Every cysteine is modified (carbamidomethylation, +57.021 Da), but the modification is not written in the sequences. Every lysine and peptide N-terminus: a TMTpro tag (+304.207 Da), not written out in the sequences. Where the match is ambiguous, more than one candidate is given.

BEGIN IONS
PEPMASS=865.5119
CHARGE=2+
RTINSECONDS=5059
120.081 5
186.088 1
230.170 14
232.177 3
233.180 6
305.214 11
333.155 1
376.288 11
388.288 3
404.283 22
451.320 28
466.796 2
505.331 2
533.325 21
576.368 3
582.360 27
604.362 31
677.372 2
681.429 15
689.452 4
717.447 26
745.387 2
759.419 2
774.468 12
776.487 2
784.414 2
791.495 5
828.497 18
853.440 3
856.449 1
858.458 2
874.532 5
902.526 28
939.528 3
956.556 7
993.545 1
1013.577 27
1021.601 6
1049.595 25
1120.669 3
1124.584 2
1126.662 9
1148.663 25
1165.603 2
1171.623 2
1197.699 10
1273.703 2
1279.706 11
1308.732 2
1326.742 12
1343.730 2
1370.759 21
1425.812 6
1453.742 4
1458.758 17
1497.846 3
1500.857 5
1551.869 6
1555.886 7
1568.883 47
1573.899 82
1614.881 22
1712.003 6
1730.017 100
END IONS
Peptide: VEALGQFVMK - 0.99
Modified residues: only the fixed ones; Precursor mass error: -0.1 ppm; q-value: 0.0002
Annotation: 120.081 immonium F, 186.088 GQ internal, 305.214 whole tag, 333.155 GQF internal, 376.288 a(1), 404.283 b(1), 451.320 y(1), 505.331 a(2), 533.325 b(2), 576.368 a(3), 582.360 y(2), 604.362 b(3), 681.429 y(3), 689.452 a(4), 717.447 b(4), 774.468 b(5), 828.497 y(4), 874.532 a(6), 902.526 b(6), 939.528 y(5)-NH3, 956.556 y(5), 1013.577 y(6), 1021.601 a(7), 1049.595 b(7), 1120.669 a(8), 1126.662 y(7), 1148.663 b(8), 1197.699 y(8), 1279.706 b(9), 1308.732 y(9)-H2O, 1326.742 y(9), 1730.017 precursor

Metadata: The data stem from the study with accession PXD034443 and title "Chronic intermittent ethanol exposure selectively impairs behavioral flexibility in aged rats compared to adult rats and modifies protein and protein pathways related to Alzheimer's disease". Sample: Rattus norvegicus. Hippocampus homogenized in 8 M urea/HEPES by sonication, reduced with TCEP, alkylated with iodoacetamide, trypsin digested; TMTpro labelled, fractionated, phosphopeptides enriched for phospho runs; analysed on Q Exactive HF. Conditions of this sample: material: hippocampus; time: young adult (8 weeks old at start); tmt mix: ethanol gavage and water gavage rats; fraction: 16. Proteolysis: trypsin. The mass spectrometer was Q Exactive HF.